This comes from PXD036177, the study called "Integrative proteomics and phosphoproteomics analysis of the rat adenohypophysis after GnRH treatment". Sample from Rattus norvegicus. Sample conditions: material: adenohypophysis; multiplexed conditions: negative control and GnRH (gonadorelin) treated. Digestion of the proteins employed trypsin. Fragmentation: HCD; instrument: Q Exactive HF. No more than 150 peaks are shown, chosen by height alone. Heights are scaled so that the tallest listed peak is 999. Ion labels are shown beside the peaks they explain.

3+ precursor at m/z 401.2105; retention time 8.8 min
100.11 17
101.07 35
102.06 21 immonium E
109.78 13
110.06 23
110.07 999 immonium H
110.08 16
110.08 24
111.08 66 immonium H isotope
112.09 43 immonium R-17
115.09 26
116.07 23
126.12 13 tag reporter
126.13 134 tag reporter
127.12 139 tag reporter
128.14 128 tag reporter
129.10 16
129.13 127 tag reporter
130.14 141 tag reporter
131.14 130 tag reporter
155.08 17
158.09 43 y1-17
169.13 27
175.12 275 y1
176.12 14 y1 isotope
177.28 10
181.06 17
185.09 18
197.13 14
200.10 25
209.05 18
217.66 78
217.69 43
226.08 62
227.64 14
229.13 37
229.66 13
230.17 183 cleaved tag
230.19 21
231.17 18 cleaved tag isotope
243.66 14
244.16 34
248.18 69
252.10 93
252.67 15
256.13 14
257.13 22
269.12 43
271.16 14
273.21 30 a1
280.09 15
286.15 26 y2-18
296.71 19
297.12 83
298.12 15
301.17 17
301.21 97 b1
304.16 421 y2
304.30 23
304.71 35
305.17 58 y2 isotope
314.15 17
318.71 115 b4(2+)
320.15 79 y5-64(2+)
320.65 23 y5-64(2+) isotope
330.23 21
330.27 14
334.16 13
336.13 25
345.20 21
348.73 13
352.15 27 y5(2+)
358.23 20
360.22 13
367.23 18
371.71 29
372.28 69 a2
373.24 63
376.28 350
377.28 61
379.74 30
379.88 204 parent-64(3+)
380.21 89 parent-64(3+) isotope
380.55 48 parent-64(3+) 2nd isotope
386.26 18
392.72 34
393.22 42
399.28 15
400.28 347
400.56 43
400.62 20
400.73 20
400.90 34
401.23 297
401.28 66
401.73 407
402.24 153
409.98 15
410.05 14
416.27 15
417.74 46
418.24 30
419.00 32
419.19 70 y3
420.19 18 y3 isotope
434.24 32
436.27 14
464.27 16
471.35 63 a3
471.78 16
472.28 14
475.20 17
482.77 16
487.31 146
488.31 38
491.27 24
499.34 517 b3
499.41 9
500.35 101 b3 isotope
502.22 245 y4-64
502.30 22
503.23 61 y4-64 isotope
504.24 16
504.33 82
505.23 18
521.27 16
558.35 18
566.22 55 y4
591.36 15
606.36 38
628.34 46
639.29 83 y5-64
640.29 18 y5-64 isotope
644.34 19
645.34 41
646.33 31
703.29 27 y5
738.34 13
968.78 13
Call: [+229.1629]-AVVHM[+15.9949]DER
Confidence in the match: 95%
Modifications: a TMT 6/10/11-plex tag on the N-terminus and oxidation on M5 | Chemical formula: C47[13C]4H85N14[15N]O16S | Precursor mass error: -2.3 ppm | Cleavages seen: 6 of 7 | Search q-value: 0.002 | Source protein: ATP-dependent DNA/RNA helicase DHX36 (Dhx36, D4A2Z8) | Neutral mass: 1200.610 Da | Stretches of unproven order: none